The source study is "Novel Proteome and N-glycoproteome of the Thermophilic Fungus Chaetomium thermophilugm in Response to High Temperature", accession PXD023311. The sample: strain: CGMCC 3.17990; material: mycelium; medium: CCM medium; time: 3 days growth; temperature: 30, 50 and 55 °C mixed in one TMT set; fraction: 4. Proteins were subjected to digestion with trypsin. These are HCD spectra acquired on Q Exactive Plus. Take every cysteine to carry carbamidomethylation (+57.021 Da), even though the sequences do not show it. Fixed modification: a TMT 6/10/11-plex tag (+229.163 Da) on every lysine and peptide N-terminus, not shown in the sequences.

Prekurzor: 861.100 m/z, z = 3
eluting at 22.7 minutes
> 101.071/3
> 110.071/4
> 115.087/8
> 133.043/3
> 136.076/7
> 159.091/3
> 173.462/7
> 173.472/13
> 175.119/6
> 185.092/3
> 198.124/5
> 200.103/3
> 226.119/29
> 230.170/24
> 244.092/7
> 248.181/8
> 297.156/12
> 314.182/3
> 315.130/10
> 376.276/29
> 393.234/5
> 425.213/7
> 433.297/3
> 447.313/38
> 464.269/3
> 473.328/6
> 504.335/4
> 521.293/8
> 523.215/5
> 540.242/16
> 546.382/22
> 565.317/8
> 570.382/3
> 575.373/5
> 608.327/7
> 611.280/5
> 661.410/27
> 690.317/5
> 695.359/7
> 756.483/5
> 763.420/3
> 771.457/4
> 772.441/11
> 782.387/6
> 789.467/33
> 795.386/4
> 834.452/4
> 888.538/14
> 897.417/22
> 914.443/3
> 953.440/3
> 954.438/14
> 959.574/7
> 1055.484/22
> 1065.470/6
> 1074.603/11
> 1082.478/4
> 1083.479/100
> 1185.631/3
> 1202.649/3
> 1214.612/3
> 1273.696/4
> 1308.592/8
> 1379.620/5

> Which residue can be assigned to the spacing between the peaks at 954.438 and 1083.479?
Taking the difference yields 129.041, in agreement with glutamate (E), residue mass 129.043.

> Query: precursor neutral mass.
Neutral mass = 3 × (m/z − 1.00728) = 2580.278 Da.

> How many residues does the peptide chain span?
20 residues.

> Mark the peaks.
101.071 immonium Q; 136.076 immonium Y; 198.124 internal PQ-CO; 200.103 internal QA; 226.119 internal PQ; 230.170 whole tag; 244.092 internal QD; 297.156 internal PQA; 315.130 internal AQD; 376.276 y1; 393.234 b1; 425.213 internal PQAQ; 447.313 y2; 521.293 b2; 540.242 internal PQAQD; 546.382 y3; 608.327 b3; 611.280 internal PQAQDA; 661.410 y4; 695.359 b4; 771.457 y5-H2O; 772.441 y5-NH3; 782.387 b5; 789.467 y5; 888.538 y6; 897.417 b6; 954.438 b7; 959.574 y7; 1055.484 a8; 1065.470 b8-H2O; 1074.603 y8; 1083.479 b8; 1185.631 y9-NH3; 1202.649 y9; 1273.696 y10; 1308.592 b10; 1379.620 b11

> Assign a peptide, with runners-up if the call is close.
1. YQSSSDGEPQAQDAVQDVAK (0.99)

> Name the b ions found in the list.
b1, b2, b3, b4, b5, b6, b7, b8, b10 and b11.

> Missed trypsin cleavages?
Missed cleavages: none.

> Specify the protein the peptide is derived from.
Major facilitator superfamily (MFS) profile domain-containing protein (CTHT_0042430, G0SAI7, Chaetomium thermophilum), residues 8 to 27.